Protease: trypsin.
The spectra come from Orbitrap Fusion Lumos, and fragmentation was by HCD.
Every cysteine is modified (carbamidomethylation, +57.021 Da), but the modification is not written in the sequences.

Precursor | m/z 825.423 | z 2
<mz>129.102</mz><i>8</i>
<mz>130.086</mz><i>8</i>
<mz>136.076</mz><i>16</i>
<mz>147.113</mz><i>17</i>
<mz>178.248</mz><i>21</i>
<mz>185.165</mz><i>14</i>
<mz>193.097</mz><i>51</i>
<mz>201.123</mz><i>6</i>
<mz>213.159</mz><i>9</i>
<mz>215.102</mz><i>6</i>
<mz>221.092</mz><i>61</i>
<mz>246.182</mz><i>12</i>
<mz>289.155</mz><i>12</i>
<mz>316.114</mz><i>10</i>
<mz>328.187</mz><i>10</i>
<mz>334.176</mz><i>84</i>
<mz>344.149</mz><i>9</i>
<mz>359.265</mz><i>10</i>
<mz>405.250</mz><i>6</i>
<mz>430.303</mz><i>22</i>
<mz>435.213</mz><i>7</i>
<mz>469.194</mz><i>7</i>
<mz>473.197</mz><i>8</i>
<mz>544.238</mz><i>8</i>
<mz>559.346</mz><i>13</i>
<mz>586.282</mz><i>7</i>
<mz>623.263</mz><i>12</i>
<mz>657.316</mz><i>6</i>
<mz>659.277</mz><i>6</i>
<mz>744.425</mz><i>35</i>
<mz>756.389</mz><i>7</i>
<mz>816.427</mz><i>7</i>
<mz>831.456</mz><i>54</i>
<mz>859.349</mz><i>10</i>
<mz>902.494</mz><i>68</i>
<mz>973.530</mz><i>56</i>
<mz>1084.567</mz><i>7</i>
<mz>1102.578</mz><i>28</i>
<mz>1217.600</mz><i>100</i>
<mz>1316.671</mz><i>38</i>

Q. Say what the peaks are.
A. {"147.11": "y1", "246.18": "y2", "359.27": "y3", "430.30": "y4", "559.35": "y5", "744.43": "y7", "831.46": "y8", "902.49": "y9", "973.53": "y10", "1102.58": "y11", "1217.60": "y12", "1316.67": "y13", "221.09": "b2", "334.18": "b3", "129.10": "y1-H2O", "130.09": "y1-NH3", "1084.57": "y11-H2O", "193.10": "a2", "185.17": "internal LV-CO", "213.16": "internal LV", "215.10": "internal VD", "316.11": "internal DEA", "328.19": "internal LVD", "136.08": "Imm-Y"}

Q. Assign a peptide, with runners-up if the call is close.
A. GYLVDEAASGQEALVK 99%

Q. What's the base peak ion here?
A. The peak at m/z 1217.600 is assigned to y12, which represents the last 12 residues (DEAASGQEALVK), charge 1+.

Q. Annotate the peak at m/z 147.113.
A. m/z 147.113 represents y1, namely the last residue (K), charge 1+.

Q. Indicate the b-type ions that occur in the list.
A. b2 and b3.